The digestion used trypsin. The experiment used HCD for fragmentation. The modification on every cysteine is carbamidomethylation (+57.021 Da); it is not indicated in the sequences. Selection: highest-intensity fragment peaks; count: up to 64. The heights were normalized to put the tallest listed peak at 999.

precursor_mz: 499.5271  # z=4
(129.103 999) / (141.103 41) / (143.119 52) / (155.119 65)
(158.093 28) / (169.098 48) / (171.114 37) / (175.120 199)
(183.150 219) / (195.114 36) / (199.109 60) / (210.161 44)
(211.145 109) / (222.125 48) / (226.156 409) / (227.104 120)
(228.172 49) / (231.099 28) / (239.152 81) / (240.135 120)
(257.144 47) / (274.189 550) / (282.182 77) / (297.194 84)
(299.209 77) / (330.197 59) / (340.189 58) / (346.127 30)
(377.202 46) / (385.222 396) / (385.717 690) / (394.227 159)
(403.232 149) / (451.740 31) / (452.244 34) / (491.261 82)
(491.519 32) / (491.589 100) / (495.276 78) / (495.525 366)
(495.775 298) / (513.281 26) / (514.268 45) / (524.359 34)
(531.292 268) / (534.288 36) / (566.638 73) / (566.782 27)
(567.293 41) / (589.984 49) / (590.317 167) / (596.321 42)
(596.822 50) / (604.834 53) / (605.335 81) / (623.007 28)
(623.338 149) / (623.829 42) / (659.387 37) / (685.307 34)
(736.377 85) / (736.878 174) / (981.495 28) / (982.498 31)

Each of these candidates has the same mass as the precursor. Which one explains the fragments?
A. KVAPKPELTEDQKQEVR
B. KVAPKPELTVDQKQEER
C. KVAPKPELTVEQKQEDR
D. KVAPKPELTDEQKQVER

KVAPKPELTEDQKQEVR, option A. For the b and y ions, the match counts are 16 for A, 8 for B, 8 for C and 14 for D.

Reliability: 99%
Annotated peaks:
  141.103 b3-18^2+
  143.119 int VA-28
  158.093 y1-17
  169.098 int AP
  171.114 int VA
  175.120 y1
  199.109 int PE-28
  210.161 b2-18
  211.145 b2-17
  226.156 int PK
  227.104 int PE
  228.172 b2
  231.099 int TE
  257.144 y4-18^2+
  274.189 y2
  282.182 b3-17
  297.194 int APK
  299.209 b3
  330.197 y5^2+
  340.189 int PEL
  346.127 int TED
  385.222 y3-18
  385.717 y6-17^2+
  394.227 y6^2+
  403.232 y3
  451.740 y7^2+
  452.244 y7^2+ isotope
  495.276 precursor-17^4+
  513.281 y4-18
  514.268 y4-17
  524.359 b5
  531.292 y4
  566.782 y9^2+
  589.984 y15^3+
  596.321 b11-17^2+
  596.822 b11-17^2+ isotope
  604.834 b11^2+
  623.007 y16^3+
  659.387 y5
  685.307 int PELTED
  736.377 y12^2+